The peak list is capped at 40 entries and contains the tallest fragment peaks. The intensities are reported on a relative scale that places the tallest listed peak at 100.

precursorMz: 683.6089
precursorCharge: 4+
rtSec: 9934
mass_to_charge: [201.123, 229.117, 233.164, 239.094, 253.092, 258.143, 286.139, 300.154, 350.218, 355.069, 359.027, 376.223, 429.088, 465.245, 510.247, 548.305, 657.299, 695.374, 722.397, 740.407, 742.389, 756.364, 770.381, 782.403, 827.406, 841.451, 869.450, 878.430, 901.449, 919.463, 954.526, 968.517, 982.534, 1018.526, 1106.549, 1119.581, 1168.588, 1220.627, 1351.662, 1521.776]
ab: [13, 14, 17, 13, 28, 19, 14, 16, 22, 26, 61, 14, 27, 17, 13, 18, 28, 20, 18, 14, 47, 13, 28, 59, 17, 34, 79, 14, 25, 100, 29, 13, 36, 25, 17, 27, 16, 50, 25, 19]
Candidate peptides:
  VIHDKFEIVEGLMTTVHSFTATQK (secure, 99%)
Mods: none
Formula: C123H195N31O37S
Error: +0.5 ppm
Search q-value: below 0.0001
Precursor neutral mass: 2730.406 Da
Assignments: 376.223 = y(3); 548.305 = y(5); 695.374 = y(6); 782.403 = y(7); 919.463 = y(8); 1018.526 = y(9); 1119.581 = y(10); 1220.627 = y(11); 1351.662 = y(12); 1521.776 = y(14); 350.218 = b(3); 465.245 = b(4); 740.407 = b(6); 869.450 = b(7); 982.534 = b(8); 258.143 = y(2)-NH3; 901.449 = y(8)-H2O; 722.397 = b(6)-H2O; 841.451 = a(7); 201.123 = int. TV; 229.117 = int. VE; 253.092 = int. HD; 286.139 = int. VEG; 300.154 = int. EGL

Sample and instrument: The sample was sourced from Schistosoma mansoni. Conditions of this sample: material: male posterior third (back end); time: adult, 45 days after mouse infection; sex: male. Digestion: trypsin.